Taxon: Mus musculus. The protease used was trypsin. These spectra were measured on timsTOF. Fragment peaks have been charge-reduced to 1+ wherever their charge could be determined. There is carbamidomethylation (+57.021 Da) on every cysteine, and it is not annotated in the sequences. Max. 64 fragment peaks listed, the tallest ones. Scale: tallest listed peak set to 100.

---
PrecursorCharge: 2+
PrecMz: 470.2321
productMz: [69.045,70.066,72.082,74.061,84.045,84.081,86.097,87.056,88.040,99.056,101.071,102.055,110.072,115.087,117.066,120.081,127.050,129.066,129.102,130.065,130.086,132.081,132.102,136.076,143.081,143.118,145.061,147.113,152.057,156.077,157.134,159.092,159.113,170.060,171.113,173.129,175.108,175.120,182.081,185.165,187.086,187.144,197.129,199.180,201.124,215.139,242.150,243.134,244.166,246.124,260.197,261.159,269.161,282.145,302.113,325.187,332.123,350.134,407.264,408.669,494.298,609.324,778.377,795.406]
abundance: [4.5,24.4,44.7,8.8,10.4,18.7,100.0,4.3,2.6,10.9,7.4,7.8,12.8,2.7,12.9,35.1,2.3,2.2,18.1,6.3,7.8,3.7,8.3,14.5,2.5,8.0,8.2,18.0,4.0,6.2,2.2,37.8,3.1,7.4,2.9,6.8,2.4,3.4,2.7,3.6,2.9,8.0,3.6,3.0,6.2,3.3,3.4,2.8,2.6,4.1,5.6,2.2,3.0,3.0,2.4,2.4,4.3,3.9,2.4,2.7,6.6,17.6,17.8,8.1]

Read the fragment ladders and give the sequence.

At charge 2+, a precursor m/z of 470.2321 gives a neutral mass of 938.450 Da.

y ladder, starting at 19.018 for water plus a proton, read from the C-terminus:
y1 147.113: +128.095 = K
y2 260.197: +113.084 = L/I
y3 407.264: +147.067 = F
y4 494.298: +87.034 = S
y5 609.324: +115.026 = D
y6 795.406: +186.082 = W
How far from the last y ion to MH+? 144.05 = a gap that may be G + S (this step gives no order)

Combined: {144.05}WDSFLK. These steps give only the mass of each gap. L is written for L/I.

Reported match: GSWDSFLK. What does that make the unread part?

Gap 144.05 -> GS (144.053)
The whole peptide comes to 938.450 Da, against 938.450 measured.

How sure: very high
Fragment assignments: 84.081 immonium K-NH3, 86.097 immonium L/I, 88.040 immonium D, 117.066 a2, 120.081 immonium F, 127.050 b2-H2O, 129.102 y1-H2O, 130.086 y1-NH3, 145.061 b2, 147.113 y1, 159.092 immonium W, 260.197 y2, 261.159 int(FL), 302.113 int(WD), 332.123 int(DSF-H2O), 350.134 int(DSF), 407.264 y3, 494.298 y4, 609.324 y5, 778.377 y6-NH3, 795.406 y6